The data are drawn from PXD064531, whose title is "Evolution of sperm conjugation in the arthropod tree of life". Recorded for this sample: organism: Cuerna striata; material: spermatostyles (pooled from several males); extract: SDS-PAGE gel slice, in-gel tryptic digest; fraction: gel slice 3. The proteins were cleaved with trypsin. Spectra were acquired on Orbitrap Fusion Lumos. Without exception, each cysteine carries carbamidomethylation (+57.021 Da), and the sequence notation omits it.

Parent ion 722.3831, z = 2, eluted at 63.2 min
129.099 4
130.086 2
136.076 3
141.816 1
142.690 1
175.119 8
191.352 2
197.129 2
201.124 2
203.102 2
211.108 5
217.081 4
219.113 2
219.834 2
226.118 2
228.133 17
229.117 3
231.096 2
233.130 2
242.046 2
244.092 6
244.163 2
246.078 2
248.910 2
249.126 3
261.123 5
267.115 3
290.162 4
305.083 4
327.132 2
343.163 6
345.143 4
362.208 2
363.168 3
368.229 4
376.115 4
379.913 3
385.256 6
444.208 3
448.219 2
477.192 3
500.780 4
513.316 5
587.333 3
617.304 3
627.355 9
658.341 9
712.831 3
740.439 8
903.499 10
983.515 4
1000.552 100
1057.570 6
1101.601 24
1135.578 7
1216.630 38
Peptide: VQDTPYINQPLR (prob. 99%)
PTMs: none
Calculated monoisotopic mass: 1442.7518 Da
Error: -0.1 ppm
Share of listed intensity explained: 73%
Cleavages seen: 9 of 11
From protein: Ciliary microtubule inner protein 2A-C-like domain-containing protein (g.27470, A0A1B6GGD5)
Location: 262-273
Observed mass: 1442.752 Da
Order not shown by the fragments: V1-Q2, P10-L11
Peak labels:
- y8, 1000.552
- y10, 1216.630
- y9, 1101.601
- b2, 228.133
- y7, 903.499
- y5, 627.355
- y1, 175.119
- y6, 740.439
- b3, 343.163
- y3, 385.256
- int(QD), 244.092
- b2-NH3, 211.108
- int(PY), 261.123
- y4, 513.316
- y3-NH3, 368.229
- y8(2+), 500.780
- int(DT), 217.081
- y8-NH3, 983.515
- b4, 444.208
- Imm-Y, 136.076
- int(PY-CO), 233.130
- y6-NH3(2+), 362.208
- int(QP), 226.118